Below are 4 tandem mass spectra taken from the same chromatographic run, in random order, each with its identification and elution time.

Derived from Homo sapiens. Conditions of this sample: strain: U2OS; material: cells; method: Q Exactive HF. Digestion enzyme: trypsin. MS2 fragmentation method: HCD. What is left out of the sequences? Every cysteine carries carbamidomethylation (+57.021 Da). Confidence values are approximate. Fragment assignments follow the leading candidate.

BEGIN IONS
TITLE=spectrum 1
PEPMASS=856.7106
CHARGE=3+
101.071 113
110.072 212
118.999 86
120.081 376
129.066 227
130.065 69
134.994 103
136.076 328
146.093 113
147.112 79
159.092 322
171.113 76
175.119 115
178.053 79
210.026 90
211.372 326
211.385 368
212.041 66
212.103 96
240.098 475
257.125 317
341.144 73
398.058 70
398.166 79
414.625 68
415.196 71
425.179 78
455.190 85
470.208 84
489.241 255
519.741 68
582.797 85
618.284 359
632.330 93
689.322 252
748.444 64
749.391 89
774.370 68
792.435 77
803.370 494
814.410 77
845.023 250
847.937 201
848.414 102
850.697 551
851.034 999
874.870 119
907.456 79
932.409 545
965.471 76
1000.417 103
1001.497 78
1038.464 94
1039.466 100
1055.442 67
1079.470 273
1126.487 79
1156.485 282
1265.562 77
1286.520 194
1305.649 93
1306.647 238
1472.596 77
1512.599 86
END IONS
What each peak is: 175.119 [y1 +R], 489.241 [y4 +GQE], 618.284 [y5 +E], 689.322 [y6 +A], 803.370 [y7 +N], 932.409 [y8 +E], 1079.470 [y9 +F], 1265.562 [y10 +W], 1512.599 [y12 +SC], 874.870 [y14(2+) +HV], 1156.485 [y19(2+)], 257.125 [b2 +QQ], 415.196 [y3-17], 1055.442 [y17-17(2+)], 240.098 [b2-17], 425.179 [b4-17], 470.208 [b8-18(2+)], 1038.464 [b9-18], 1039.466 [b9-17], 519.741 [b9-18(2+)], 1126.487 [b10-17], 1286.520 [b11-17], 1472.596 [b12-17], 101.071 [a1], 850.697 [precursor-18(3+)], 851.034 [precursor-17(3+)], 110.072 [H immonium], 120.081 [F immonium], 136.076 [Y immonium], 159.092 [W immonium]
Sequence: QQGQQYSHVSCWFENAEGQER, probability 0.99
Retention time: 82.4 min

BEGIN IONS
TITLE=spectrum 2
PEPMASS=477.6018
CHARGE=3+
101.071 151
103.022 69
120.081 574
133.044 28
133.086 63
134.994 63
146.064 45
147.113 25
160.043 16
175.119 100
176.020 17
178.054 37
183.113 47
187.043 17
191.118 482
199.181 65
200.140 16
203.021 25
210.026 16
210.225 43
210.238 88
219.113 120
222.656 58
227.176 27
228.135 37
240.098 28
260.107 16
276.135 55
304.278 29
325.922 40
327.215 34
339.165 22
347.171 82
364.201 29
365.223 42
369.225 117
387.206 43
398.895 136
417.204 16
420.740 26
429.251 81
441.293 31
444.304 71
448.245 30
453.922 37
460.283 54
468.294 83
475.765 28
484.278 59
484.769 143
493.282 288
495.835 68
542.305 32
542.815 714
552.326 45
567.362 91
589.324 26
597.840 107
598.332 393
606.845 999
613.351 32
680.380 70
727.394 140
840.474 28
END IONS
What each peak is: 175.119 [y1 +R], 444.304 [y3 +LR], 222.656 [y3(2+)], 365.223 [y6(2+) +AVD], 429.251 [y7(2+) +Q], 493.282 [y8(2+) +Q], 542.815 [y9(2+) +V], 606.845 [y10(2+) +Q], 680.380 [y11(2+) +F], 453.922 [y11(3+)], 219.113 [b2 +AF], 347.171 [b3 +Q], 542.305 [y4-17], 840.474 [y7-17], 420.740 [y7-17(2+)], 484.278 [y8-18(2+)], 484.769 [y8-17(2+)], 597.840 [y10-18(2+)], 598.332 [y10-17(2+)], 191.118 [a2], 200.140 [internal QV-28], 228.135 [internal QV], 276.135 [internal FQ], 101.071 [Q immonium], 120.081 [F immonium]
Sequence: AFQVQQAVDLRR, probability 0.99
Retention time: 63.6 min

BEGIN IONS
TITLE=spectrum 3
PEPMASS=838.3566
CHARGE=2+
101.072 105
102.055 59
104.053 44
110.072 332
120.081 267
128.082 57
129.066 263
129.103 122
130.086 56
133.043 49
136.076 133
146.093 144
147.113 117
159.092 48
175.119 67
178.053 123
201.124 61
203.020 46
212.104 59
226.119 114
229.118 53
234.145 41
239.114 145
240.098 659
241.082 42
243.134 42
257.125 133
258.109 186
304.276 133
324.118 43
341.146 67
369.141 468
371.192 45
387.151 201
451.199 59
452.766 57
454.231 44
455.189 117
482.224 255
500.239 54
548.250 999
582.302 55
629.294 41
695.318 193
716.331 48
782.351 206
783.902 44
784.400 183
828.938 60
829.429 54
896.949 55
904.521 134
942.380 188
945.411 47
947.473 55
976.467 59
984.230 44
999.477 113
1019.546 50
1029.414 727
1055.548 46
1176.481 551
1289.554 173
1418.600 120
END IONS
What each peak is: 147.113 [y1 +K], 234.145 [y2 +S], 451.199 [y4 +GC], 548.250 [y5 +P], 695.318 [y6 +F], 782.351 [y7 +S], 942.380 [y8 +C], 1029.414 [y9 +S], 1176.481 [y10 +F], 1418.600 [y12 +EL], 258.109 [b2 +EQ], 387.151 [b3 +E], 500.239 [b4 +L], 129.103 [y1-18], 130.086 [y1-17], 240.098 [b2-18], 241.082 [b2-17], 369.141 [b3-18], 482.224 [b4-18], 629.294 [b5-18], 716.331 [b6-18], 102.055 [a1], 243.134 [internal EL], 371.192 [internal QEL], 101.072 [Q immonium], 120.081 [F immonium], 133.043 [C(cam) immonium]
Sequence: EQELFSCSFPGCSK, probability 0.99
Retention time: 85.3 min

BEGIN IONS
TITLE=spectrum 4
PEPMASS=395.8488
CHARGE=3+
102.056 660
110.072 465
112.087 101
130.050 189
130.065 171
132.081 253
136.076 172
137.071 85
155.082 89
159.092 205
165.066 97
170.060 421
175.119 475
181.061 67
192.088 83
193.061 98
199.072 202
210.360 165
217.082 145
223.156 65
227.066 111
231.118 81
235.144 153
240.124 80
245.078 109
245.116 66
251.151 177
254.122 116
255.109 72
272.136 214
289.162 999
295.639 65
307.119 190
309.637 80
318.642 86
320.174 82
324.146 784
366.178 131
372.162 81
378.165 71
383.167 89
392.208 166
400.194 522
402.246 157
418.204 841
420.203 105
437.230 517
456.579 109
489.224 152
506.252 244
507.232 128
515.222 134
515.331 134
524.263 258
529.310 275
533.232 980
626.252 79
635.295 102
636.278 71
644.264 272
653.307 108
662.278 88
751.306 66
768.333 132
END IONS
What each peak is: 175.119 [y1 +R], 289.162 [y2 +N], 418.204 [y3 +E], 533.232 [y4 +D], 662.278 [y5 +E], 324.146 [b2 +WH], 437.230 [b3 +L], 524.263 [b4 +S], 653.307 [b5 +E], 768.333 [b6 +D], 272.136 [y2-17], 400.194 [y3-18], 515.222 [y4-18], 644.264 [y5-18], 506.252 [b4-18], 635.295 [b5-18], 199.072 [internal SE-18], 217.082 [internal SE], 223.156 [internal HL-28], 227.066 [internal ED-18], 245.078 [internal ED], 251.151 [internal HL], 102.056 [E immonium], 110.072 [H immonium], 112.087 [R-17 immonium], 159.092 [W immonium]
Sequence: WHLSEDENR, probability 0.99
Retention time: 27.9 min